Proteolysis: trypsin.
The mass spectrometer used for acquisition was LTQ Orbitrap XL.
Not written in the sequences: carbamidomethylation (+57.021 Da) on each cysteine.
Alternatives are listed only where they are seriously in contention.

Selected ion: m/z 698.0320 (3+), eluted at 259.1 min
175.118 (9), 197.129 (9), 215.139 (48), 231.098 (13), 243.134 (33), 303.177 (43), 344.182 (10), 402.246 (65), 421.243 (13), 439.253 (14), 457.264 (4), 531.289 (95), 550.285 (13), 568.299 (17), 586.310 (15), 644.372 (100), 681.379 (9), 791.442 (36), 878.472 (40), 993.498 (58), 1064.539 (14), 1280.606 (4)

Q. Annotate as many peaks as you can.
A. y1 175.118, a2 215.139, internal-TE 231.098, b2 243.134, y3 303.177, internal-LTE 344.182, y4 402.246, b4-H2O 439.253, b4 457.264, y5 531.289, b5-H2O 568.299, b5 586.310, y6 644.372, b6-H2O 681.379, y7 791.442, y8 878.472, y9 993.498, y10 1064.539, y12 1280.606

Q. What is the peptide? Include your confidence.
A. ELLTEILDTADSFLEVGAR
Chance of being right: 99%

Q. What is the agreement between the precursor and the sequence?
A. m/z (calc) = 698.0318; error = +0.3 ppm.

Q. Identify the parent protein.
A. Aspartate carbamoyltransferase catalytic subunit (pyrB, Q88D30), residues 30 to 48.

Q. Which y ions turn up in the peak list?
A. y1, y3, y4, y5, y6, y7, y8, y9, y10 and y12.

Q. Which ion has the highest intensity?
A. The ion y6 accounts for m/z 644.372: the last 6 residues (LEVGAR), charge 1+.